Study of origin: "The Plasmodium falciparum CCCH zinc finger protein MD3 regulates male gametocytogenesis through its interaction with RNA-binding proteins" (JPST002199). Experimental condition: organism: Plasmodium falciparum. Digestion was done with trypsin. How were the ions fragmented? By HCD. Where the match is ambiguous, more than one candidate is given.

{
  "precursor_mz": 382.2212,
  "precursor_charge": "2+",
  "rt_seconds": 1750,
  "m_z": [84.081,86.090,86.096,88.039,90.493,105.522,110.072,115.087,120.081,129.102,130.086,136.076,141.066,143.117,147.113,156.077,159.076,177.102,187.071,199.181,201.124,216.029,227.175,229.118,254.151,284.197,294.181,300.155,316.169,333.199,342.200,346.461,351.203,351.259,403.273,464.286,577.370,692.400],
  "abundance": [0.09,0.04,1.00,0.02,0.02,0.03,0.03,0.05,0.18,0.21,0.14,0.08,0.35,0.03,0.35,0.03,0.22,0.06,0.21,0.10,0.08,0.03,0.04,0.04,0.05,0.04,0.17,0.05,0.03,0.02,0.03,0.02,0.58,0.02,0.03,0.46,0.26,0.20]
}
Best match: ADIIGFK
Confidence in the match: secure, 99%
Modified residues: none
Theoretical neutral mass: 762.4276 Da
Error: +0.3 ppm
Explained intensity: 83%
Neutral mass: 762.428 Da
Peak identities:
84.081 imm(K-NH3)
86.096 imm(L/I)
88.039 imm(D)
120.081 imm(F)
129.102 y1-H2O
130.086 y1-NH3
147.113 y1
159.076 a2
187.071 b2
199.181 II-CO internal
201.124 DI-CO internal
227.175 II internal
229.118 DI internal
284.197 IIG internal
294.181 y2
300.155 b3
342.200 DII internal
351.203 y3
464.286 y4
577.370 y5
692.400 y6